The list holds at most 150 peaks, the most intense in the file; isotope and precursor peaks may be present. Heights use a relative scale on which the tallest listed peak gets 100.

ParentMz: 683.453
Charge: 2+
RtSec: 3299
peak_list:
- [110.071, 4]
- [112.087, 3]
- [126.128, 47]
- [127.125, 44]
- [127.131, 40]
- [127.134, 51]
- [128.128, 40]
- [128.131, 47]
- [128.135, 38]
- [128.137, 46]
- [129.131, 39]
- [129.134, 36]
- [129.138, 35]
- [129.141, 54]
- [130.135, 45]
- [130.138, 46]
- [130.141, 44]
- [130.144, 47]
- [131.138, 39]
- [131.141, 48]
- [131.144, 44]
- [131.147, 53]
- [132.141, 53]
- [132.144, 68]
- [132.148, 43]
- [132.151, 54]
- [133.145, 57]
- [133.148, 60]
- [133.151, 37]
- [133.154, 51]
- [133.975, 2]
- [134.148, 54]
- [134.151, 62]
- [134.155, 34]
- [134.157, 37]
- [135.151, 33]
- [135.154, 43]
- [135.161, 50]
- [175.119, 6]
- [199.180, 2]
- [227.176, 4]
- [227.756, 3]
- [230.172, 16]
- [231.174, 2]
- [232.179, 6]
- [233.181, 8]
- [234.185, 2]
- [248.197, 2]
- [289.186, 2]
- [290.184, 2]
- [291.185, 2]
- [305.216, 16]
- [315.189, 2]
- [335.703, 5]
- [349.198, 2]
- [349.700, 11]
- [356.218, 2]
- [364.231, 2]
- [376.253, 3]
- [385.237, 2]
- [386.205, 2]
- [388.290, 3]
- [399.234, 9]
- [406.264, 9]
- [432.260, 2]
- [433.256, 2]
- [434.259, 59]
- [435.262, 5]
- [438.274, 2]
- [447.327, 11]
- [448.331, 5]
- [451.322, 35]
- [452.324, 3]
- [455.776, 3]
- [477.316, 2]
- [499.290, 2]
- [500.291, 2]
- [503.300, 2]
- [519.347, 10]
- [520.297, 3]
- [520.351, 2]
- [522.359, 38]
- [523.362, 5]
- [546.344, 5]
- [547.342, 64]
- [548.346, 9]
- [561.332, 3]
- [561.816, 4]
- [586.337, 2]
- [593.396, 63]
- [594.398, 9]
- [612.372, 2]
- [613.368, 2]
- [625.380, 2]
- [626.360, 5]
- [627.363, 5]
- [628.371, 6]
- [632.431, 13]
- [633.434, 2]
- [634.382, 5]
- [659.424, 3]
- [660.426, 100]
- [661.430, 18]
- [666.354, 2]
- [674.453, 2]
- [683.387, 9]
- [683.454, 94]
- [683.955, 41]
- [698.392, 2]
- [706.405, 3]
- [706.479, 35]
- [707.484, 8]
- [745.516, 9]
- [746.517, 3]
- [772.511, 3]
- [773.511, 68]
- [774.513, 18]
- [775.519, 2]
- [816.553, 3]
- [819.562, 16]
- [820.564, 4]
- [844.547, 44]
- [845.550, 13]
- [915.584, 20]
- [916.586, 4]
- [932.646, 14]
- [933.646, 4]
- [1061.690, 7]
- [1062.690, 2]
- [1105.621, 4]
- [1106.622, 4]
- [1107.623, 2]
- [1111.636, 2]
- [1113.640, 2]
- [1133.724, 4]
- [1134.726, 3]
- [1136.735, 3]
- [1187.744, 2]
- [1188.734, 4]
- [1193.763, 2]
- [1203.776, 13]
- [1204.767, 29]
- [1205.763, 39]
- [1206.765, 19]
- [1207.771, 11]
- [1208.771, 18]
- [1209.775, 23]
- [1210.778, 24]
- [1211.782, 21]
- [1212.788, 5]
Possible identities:
- (tmtpro)-ELLIAAK(tmtpro)	more likely than not
- (tmtpro)-EILLAAK(tmtpro)	less likely
The I/L forms fit the peaks equally well.
Neutral mass: 1364.891 Da
Ions assigned (best match): 660.426: b3; 683.454: precursor^2; 132.144: reporter ion; 773.511: b4; 547.342: b2; 593.396: y3; 134.151: reporter ion; 133.148: reporter ion; 434.259: b1; 133.145: reporter ion; 134.148: reporter ion; 132.151: reporter ion; 129.141: reporter ion; 132.141: reporter ion; 131.147: reporter ion; 133.154: reporter ion; 127.134: reporter ion; 135.161: reporter ion; 131.141: reporter ion; 130.144: reporter ion; 126.128: reporter ion; 128.131: reporter ion; 128.137: reporter ion; 130.138: reporter ion; 130.135: reporter ion; 131.144: reporter ion; 130.141: reporter ion; 844.547: b5; 127.125: reporter ion; 135.154: reporter ion; 132.148: reporter ion; 683.955: precursor^2 13C; 127.131: reporter ion; 128.128: reporter ion; 131.138: reporter ion; 129.131: reporter ion; 128.135: reporter ion; 522.359: y2; 134.157: reporter ion; 133.151: reporter ion; 129.134: reporter ion; 706.479: y4; 451.322: y1; 129.138: reporter ion; 134.155: reporter ion; 135.151: reporter ion; 915.584: b6; 774.513: b4 13C; 661.430: b3 13C; 819.562: y5; 305.216: whole tag; 932.646: y6; 632.431: a3; 845.550: b5 13C; 519.347: a2; 406.264: a1; 745.516: a4; 594.398: y3 13C; 548.346: b2 13C; 707.484: y4 13C; 435.262: b1 13C; 523.362: y2 13C; 916.586: b6 13C; 227.176: int(LL); 933.646: y6 13C; 820.564: y5 13C; 452.324: y1 13C; 816.553: a5; 746.517: a4 13C; 674.453: precursor-18^2; 633.434: a3 13C; 520.351: a2 13C; 775.519: b4 13C2; 199.180: int(LL-28)

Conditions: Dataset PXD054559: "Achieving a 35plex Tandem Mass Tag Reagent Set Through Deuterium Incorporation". Source organism: Homo sapiens. Conditions of this sample: material: cells. The digestion used trypsin. The fragments were produced by HCD.